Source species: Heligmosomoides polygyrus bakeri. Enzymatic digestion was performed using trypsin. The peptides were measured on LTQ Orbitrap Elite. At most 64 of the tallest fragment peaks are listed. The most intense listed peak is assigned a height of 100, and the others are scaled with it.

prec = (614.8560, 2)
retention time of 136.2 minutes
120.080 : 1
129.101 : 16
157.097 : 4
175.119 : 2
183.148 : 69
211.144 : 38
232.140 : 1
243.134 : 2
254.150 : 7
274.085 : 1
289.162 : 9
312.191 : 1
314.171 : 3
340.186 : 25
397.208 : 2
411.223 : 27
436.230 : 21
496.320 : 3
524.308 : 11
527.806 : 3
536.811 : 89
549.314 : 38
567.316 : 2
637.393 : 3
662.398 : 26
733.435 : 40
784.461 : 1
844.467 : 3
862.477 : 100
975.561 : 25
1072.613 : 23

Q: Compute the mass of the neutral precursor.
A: In daltons, 1227.697, from (m/z − 1.00728) × 2.

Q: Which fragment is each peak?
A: 175.12 = y1 +R, 232.14 = y2 +G, 289.16 = y3 +G, 436.23 = y4 +F, 549.31 = y5 +I, 662.40 = y6 +I, 733.44 = y7 +A, 862.48 = y8 +E, 975.56 = y9 +I, 1072.61 = y10 +P, 536.81 = y10 2+, 157.10 = b2 +GV, 254.15 = b3 +P, 567.32 = b6 +IEA, 844.47 = y8-H2O, 527.81 = y10-H2O 2+, 129.10 = a2, 183.15 = int PI-CO, 211.14 = int PI, 243.13 = int IE, 314.17 = int IEA, 340.19 = int PIE, 411.22 = int PIEA, 524.31 = int PIEAI, 637.39 = int PIEAII, 120.08 = F immonium

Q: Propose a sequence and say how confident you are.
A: GVPIEAIIFGGR
Assignment confidence: 99%

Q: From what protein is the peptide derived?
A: Phosphoenolpyruvate carboxykinase [GTP] (A0A183FUW9), residues 420 to 431; it is shared, with other genes numbering 2.

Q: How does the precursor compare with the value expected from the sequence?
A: The calculated m/z comes out at 614.8561, for an error of -0.1 ppm.

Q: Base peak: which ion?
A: The annotation at m/z 862.477 is y8, which stands for the last 8 residues (EAIIFGGR), charge 1+.

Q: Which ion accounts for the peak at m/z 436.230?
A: m/z: 436.230 | Ion: y4 | Description: the last 4 residues (FGGR), charge 1+